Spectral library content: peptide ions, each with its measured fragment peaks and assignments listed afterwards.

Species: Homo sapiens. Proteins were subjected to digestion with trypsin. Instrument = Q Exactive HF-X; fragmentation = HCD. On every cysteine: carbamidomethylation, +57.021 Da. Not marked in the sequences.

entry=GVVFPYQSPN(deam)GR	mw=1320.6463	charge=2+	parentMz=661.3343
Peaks
101.0708 <15> <imm. Q>
109.1388 <14>
110.8504 <11>
112.2939 <13>
120.0812 <30> <imm. F>
129.0662 <24>
129.1027 <23> <a2>
130.0868 <17>
136.0756 <22> <imm. Y>
138.0550 <20>
147.1127 <23>
155.0816 <39>
157.0970 <35> <b2>
157.1335 <21>
175.1193 <25> <y1>
184.9705 <13>
200.1039 <80>
211.1446 <19>
212.5307 <36>
230.2469 <15>
232.1403 <51> <y2>
233.1286 <16>
256.1666 <91> <b3>
260.1968 <28>
286.1931 <26>
301.2794 <24>
301.3187 <27>
401.2263 <14>
444.2195 <20> <y4>
460.2154 <41> <y8++>
531.2551 <18> <y5>
533.7557 <18> <y9++>
534.2538 <20> <y9++ isotope>
547.6316 <12>
549.3204 <17>
572.6768 <16>
603.6408 <19>
617.6298 <15>
633.6102 <18>
634.5903 <16>
652.6132 <20>
659.3005 <17> <y6>
894.4634 <22>
895.4672 <29>
919.4285 <100> <y8>
1008.5146 <29>
1009.5292 <64>
1066.4790 <21> <y9>
1088.7697 <27>
//
ID confidence: 0.99

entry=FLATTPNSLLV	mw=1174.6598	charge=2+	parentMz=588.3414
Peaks
101.0720 <8>
118.0874 <36> <y1>
120.0818 <48> <imm. F>
129.1042 <6>
136.0768 <13>
143.1185 <7>
147.1143 <9>
173.1300 <7> <int SL-CO>
179.0499 <7>
185.1664 <13>
187.1453 <100>
199.1825 <7> <int LL-CO>
201.1241 <9> <int SL>
212.1046 <21> <int PN>
212.6687 <8>
215.1406 <42>
227.1765 <8> <int LL>
231.1720 <82> <y2>
233.1663 <79> <a2>
238.1202 <6>
260.1975 <7>
261.1613 <61> <b2>
263.1407 <15>
274.1258 <8>
275.1269 <10>
276.1025 <33>
281.1269 <21> <int PNS-H2O>
299.1370 <27> <int PNS>
301.3145 <11>
332.1991 <14> <b3>
345.1060 <8>
373.2835 <10>
382.1759 <10>
384.2271 <6>
394.2106 <18>
407.7096 <20>
412.2215 <16> <int PNSL>
416.7173 <15>
442.2794 <7>
443.2688 <6>
458.1883 <7>
495.2610 <8>
498.2755 <12>
516.2858 <28> <b5-H2O>
525.3088 <8> <int PNSLL>
534.2951 <15> <b5>
541.3541 <6>
554.2628 <6>
559.2922 <7>
572.2752 <7>
642.3865 <7> <y6>
649.3373 <7>
654.4359 <6>
702.3162 <6>
743.4058 <8>
745.3897 <7> <b7>
796.4003 <13>
814.4145 <33> <b8-H2O>
832.4343 <18>
909.4800 <9>
910.4893 <9>
927.4943 <12> <b9-H2O>
945.5018 <6> <b9>
961.5078 <25>
//
ID confidence: 0.99

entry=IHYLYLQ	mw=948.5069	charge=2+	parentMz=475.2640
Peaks
101.0713 <4> <imm. Q>
107.9038 <4>
110.0717 <14> <imm. H>
115.6554 <3>
130.0504 <84> <y1-NH3>
133.0619 <4>
136.0764 <25> <imm. Y>
147.0768 <100> <y1>
166.0613 <8>
175.1190 <6>
234.1241 <6>
249.1608 <6> <int YL-CO>
251.1513 <23> <b2>
260.1607 <13> <y2>
273.1357 <8> <int HY-CO>
277.1553 <8> <int YL>
301.1303 <10> <int HY>
301.2806 <13>
301.3226 <11>
308.8077 <4>
359.2035 <14>
396.2053 <8> <b3-H2O>
404.7699 <4>
414.2139 <54> <b3>
425.7383 <5>
429.7688 <15>
438.2394 <5>
440.2190 <5> <int YLY>
442.2107 <7>
442.7304 <8>
454.2392 <7>
456.7664 <7>
457.7440 <6>
466.2383 <5>
527.2995 <26> <b4>
577.2749 <11> <int HYLY>
578.2853 <5>
599.4727 <5>
662.3636 <10> <a5>
690.3592 <26> <b5>
882.8291 <4>
//
ID confidence: 0.98